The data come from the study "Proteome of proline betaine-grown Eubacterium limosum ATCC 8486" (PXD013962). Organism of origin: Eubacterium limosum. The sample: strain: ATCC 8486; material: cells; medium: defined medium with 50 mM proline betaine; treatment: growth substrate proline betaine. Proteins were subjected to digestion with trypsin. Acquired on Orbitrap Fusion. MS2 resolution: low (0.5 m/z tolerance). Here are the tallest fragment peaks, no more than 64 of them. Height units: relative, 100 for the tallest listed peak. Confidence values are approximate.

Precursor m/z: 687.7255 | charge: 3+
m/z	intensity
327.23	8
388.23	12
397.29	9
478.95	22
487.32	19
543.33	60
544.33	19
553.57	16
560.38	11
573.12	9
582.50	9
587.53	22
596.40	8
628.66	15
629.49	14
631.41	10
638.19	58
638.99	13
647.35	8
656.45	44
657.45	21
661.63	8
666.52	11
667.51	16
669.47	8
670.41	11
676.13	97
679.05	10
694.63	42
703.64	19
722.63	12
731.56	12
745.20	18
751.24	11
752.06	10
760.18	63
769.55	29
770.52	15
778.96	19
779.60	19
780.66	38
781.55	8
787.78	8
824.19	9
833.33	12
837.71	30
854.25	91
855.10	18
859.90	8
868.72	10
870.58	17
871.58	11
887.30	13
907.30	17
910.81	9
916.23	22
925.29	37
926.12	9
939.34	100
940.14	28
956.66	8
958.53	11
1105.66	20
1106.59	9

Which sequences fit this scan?
VILAYSGGLDTTTIIPWLK
Posterior probability: 0.99
Alternatives: none close

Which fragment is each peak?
[(397.29, "b4"), (543.33, "y4"), (544.33, "y4 isotope"), (560.38, "b5"), (587.53, "b12-H2O^2+"), (596.40, "b12^2+"), (647.35, "b6"), (656.45, "y5"), (657.45, "y5 isotope"), (694.63, "b14-H2O^2+"), (703.64, "b14^2+"), (760.18, "b15^2+"), (769.55, "y6"), (770.52, "y6 isotope"), (833.33, "y15^2+"), (868.72, "y16^2+"), (870.58, "y7"), (871.58, "y7 isotope"), (925.29, "y17^2+")]

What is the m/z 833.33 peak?
m/z 833.33: y15^2+, the last 15 residues (YSGGLDTTTIIPWLK), charge 2+.